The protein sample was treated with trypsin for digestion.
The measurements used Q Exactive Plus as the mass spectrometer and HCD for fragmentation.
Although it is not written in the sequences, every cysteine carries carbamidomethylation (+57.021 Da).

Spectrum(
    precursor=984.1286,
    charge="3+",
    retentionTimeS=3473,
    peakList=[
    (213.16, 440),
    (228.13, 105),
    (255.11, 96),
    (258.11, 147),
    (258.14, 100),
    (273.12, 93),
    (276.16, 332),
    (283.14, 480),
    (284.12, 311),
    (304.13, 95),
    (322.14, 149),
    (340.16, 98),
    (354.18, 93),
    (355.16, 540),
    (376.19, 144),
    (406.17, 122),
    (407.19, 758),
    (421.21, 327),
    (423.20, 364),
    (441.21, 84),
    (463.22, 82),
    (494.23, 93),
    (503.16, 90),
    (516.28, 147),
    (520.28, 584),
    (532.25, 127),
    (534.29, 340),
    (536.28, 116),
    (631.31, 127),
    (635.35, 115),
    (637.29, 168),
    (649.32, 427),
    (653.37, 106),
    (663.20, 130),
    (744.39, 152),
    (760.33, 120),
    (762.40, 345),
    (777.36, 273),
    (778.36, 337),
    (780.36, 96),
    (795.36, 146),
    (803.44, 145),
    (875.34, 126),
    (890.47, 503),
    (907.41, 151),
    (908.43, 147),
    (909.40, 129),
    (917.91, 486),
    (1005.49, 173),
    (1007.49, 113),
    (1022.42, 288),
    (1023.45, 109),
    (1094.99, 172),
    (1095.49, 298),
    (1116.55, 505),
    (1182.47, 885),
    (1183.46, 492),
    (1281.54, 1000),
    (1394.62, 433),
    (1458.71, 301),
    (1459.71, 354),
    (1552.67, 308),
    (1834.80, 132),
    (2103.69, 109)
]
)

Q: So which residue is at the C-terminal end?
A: K, lysine.

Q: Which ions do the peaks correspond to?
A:
y2	276.16
y3	407.19
y4	520.28
y5	649.32
y6	778.36
y7	907.41
y8	1022.42
y9	1182.47
y10	1281.54
y11	1394.62
y13	1552.67
y16	1834.80
y16²⁺	917.91
y20²⁺	1094.99
b2	213.16
b5	534.29
b7	762.40
b11	1116.55
y2-H2O	258.14
y5-H2O	631.31
y16-NH3²⁺	909.40
b5-H2O	516.28
b7-H2O	744.39
int. GEA	258.11
int. PGQ	283.14
int. EPG	284.12
int. SSF	322.14
int. PGQG	340.16
int. APGQ	354.18
int. PGEA	355.16
int. FVE	376.19
int. SSFV	421.21
int. PGQGT	441.21
int. SFVE	463.22
int. DEEE	503.16
y20²⁺ isotope	1095.49

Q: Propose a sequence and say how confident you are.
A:
1. VLSSFVEPGEAPGQGTIVCDEEEIMEK (prob. 99%)